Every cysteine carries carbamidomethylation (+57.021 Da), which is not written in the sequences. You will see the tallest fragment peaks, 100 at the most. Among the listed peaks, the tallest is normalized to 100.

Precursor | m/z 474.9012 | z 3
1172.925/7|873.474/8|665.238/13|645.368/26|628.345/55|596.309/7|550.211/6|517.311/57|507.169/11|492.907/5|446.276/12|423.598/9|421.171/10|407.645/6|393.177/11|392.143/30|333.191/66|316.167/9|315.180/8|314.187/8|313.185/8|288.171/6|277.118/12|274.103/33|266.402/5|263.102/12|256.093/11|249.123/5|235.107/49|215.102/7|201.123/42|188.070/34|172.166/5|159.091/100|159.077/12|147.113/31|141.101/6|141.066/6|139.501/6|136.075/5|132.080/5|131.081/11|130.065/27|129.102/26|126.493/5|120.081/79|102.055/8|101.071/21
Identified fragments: 147.113 y_1 +K, 333.191 y_2 +W, 446.276 y_3 +L, 517.311 y_4 +A, 645.368 y_5 +Q, 873.474 y_7 +N(+0.98)I, 159.077 b_2 +AS, 274.103 b_3 +D, 421.171 b_4 +F, 550.211 b_5 +E, 665.238 b_6 +N(+0.98), 129.102 y_1-H2O, 315.180 y_2-H2O, 316.167 y_2-NH3, 628.345 y_5-NH3, 141.066 b_2-H2O, 256.093 b_3-H2O, 131.081 a_2, 393.177 a_4, 235.107 internal-DF-CO, 249.123 internal-FE-CO, 263.102 internal-DF, 277.118 internal-FE, 313.185 internal-IQA, 392.143 internal-DFE, 507.169 internal-DFEN(+0.98), 101.071 imm. Q, 102.055 imm. E, 120.081 imm. F, 159.091 imm. W
Interpretation: ASDFEN(+0.98)IQALWK
Certainty: 99%
Theoretical neutral mass: 1421.6827 Da | Precursor error: -0.6 ppm | Share of listed intensity explained: 79% | Cleavages seen: 10 of 11 | Neutral mass: 1421.682 Da

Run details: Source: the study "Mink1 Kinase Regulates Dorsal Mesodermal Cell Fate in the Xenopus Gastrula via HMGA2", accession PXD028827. Biological source: Xenopus tropicalis. MS used: LTQ Orbitrap Elite.